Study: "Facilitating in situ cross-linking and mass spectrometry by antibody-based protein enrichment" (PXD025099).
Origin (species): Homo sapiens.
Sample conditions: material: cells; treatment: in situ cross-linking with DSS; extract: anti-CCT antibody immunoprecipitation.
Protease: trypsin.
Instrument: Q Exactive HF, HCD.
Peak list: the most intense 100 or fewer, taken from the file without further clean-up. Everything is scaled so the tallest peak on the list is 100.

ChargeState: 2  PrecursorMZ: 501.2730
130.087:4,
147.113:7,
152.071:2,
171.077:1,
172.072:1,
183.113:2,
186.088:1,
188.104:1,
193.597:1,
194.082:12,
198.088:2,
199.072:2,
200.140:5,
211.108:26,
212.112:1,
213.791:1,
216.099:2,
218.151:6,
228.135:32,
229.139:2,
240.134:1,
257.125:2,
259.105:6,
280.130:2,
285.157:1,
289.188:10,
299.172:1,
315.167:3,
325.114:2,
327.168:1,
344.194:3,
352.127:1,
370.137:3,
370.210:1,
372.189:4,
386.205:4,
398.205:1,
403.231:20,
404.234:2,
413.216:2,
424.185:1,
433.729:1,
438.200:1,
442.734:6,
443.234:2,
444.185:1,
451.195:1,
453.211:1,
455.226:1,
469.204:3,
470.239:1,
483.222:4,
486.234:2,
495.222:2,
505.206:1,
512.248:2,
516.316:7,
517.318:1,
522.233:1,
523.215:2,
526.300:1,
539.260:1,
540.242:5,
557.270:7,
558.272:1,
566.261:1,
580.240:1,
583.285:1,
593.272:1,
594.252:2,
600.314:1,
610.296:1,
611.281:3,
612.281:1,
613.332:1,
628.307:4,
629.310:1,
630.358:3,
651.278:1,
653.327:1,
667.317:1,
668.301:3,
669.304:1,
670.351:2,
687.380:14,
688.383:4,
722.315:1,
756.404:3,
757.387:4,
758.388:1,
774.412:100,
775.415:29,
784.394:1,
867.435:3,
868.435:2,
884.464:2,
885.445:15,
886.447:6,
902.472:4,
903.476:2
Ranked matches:
1. VQSGNINAAK (99%)
PTMs: none; Elemental formula: C41H72N14O15; Calculated monoisotopic mass: 1000.5302 Da; Mass error: +1.3 ppm; Bonds covered: 9 of 9; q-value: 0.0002; Source protein: T-complex protein 1 subunit gamma (CCT3, P49368); Position in protein: 22-31
Peak identities: y1-NH3 130.09, y1 147.11, int GN 172.07, int NA 186.09, int QS-CO 188.10, int QS-H2O 198.09, a2 200.14, b2-NH3 211.11, b2-NH3 M+1 212.11, int QS 216.10, y2 218.15, b2 228.14, b2 M+1 229.14, int NAA 257.13, int SGN 259.11, int GNI 285.16, y3 289.19, int INA 299.17, b3 315.17, y7++ 344.19, int INAA 370.21, b4 372.19, y4-NH3 386.21, y4 403.23, y4 M+1 404.23, int NINA 413.22, y9-H2O++ 442.73, y9-H2O++ M+1 443.23, b5-NH3 469.20, b5 486.23, y5 516.32, y5 M+1 517.32, y6-NH3 613.33, y6 630.36, y7-NH3 670.35, y7 687.38, y7 M+1 688.38, y8-H2O 756.40, y8-NH3 757.39, y8-NH3 M+1 758.39, y8 774.41, y8 M+1 775.42, b8 784.39, y9-H2O 884.46, y9-NH3 885.45, y9-NH3 M+1 886.45, y9 902.47, y9 M+1 903.48